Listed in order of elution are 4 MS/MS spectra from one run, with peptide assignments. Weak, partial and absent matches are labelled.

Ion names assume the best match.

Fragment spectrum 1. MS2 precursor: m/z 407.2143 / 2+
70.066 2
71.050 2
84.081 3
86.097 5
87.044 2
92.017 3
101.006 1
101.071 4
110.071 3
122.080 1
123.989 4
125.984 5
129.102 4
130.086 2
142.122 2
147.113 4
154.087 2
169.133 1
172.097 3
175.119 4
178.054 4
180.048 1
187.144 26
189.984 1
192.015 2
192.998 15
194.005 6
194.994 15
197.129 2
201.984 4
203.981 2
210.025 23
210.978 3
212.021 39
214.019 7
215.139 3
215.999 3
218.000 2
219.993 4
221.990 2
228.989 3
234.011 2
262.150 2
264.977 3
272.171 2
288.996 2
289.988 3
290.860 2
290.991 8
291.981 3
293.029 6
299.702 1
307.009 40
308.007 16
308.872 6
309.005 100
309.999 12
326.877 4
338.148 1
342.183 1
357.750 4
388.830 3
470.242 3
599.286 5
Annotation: y1 at 175.119 | y2 at 262.150 | y4 at 470.242 | y5 at 599.286 | b2 at 215.139 | b2-18 at 197.129 | a2 at 187.144 | immonium L/I at 86.097 | immonium H at 110.071
Best match: TIEAHSR
Reliability: high
Mods: none
Precursor error: -0.0 ppm
Intensity explained: 12%
Observed mass: 812.414 Da

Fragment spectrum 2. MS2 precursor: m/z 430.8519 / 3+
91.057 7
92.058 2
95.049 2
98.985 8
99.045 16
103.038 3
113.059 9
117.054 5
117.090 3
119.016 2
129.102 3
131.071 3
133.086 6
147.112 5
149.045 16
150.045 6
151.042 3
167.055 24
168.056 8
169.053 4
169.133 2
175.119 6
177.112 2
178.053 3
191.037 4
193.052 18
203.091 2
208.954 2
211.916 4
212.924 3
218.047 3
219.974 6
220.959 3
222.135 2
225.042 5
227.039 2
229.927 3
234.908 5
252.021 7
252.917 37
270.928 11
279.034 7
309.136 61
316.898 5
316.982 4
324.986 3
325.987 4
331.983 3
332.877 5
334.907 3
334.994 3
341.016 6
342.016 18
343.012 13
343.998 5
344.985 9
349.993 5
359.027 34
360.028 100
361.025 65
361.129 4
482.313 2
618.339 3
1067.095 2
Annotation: -
Best match: no reliable match
Observed mass: 1289.534 Da

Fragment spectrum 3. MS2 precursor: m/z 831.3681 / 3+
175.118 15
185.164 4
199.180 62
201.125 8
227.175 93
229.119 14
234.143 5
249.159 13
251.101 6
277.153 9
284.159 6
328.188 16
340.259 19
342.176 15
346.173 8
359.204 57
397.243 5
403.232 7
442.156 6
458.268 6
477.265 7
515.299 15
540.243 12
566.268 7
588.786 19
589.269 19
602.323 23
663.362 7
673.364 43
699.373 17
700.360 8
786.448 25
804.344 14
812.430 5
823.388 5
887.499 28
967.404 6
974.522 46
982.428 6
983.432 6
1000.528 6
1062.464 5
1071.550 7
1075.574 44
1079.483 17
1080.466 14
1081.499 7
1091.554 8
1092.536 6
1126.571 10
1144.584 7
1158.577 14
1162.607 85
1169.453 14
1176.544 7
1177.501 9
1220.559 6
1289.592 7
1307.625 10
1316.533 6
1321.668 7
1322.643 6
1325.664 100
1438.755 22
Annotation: y2 at 234.143 | y6 at 566.268 | y11 at 982.428 | y12 at 1079.483 | y12^2 at 540.243 | y13 at 1176.544 | y13^2 at 588.786 | b8 at 804.344 | b9 at 967.404 | b11 at 1169.453 | b12 at 1316.533 | y12-17 at 1062.464 | y11 iso1 at 983.432
Best match: KPGDGDSFYSDFPPGGSTNSASSSK
Reliability: high
Mods: none
Precursor error: +2.0 ppm
Intensity explained: 11%
Observed mass: 2491.082 Da

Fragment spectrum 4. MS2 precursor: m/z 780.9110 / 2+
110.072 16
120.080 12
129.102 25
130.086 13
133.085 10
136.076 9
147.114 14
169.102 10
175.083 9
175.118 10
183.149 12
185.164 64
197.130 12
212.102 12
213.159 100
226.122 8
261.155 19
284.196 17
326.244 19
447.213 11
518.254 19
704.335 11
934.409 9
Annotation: y1 at 147.114 | y2 at 261.155 | y4 at 447.213 | y5 at 518.254 | y6 at 704.335 | y8 at 934.409 | b2 at 213.159 | b3 at 326.244 | y1-18 at 129.102 | y1-17 at 130.086 | a2 at 185.164 | LVA internal at 284.196
Best match: IVLVAMETWAADNK
Reliability: high
Mods: none
Precursor error: +3.6 ppm
Intensity explained: 73%
Observed mass: 1559.807 Da

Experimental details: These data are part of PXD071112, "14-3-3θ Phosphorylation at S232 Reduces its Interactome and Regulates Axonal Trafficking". The sample was prepared from Mus musculus. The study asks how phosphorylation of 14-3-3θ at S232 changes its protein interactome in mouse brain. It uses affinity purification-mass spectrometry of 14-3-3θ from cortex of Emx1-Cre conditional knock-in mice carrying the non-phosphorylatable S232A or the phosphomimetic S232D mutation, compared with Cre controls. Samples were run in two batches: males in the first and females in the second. Sample details: material: cerebral cortex; genotype: Cre control; sex: male; time: 3 months of age; extract: anti-14-3-3θ immunoprecipitation. Digestion: trypsin. The mass spectrometer used was LTQ Orbitrap Velos, with HCD as the fragmentation method.